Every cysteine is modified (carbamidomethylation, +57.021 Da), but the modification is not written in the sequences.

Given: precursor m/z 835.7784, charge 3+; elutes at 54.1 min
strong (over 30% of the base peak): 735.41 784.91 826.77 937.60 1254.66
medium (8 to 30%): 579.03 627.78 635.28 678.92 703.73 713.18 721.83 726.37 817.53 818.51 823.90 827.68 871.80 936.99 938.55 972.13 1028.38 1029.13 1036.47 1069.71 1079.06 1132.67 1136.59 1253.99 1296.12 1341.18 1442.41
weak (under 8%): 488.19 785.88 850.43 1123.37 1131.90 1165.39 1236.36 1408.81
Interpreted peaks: 850.43 y8, 937.60 y9 +S, 1036.47 y10 +V, 1132.67 y21(2+), 579.03 b10(2+), 635.28 b11(2+) +I, 678.92 b12(2+) +S, 735.41 b13(2+) +L, 784.91 b14(2+) +V, 871.80 b16(2+) +SS, 972.13 b18(2+) +SL, 1028.38 b19(2+) +L, 1079.06 b20(2+) +T, 1136.59 b21(2+) +D, 1123.37 y21-18(2+), 726.37 b13-18(2+), 938.55 y9 iso1
Interpretation: LKDLGDVYHDISLVSSSLLTDSK, almost certain, 99%
Formula: C110H181N27O39; Share of listed intensity explained: 52%; Bond coverage: 12 of 22; Protein: Verru_Chthon cassette protein A (Amuc_0172, B2ULX2); Protein positions: 297-319; Species: Akkermansia muciniphila

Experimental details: Source organism: Akkermansia muciniphila ATCC BAA-835. Conditions of this sample: strain: Muc T (ATCC BAA-835); material: cells; genotype: wild type; medium: basal medium with 0.5% purified mucin; time: 15 h. For digestion, trypsin was used. Spectra from LTQ Orbitrap, fragmentation method CID. MS2 resolution: low (0.5 m/z tolerance).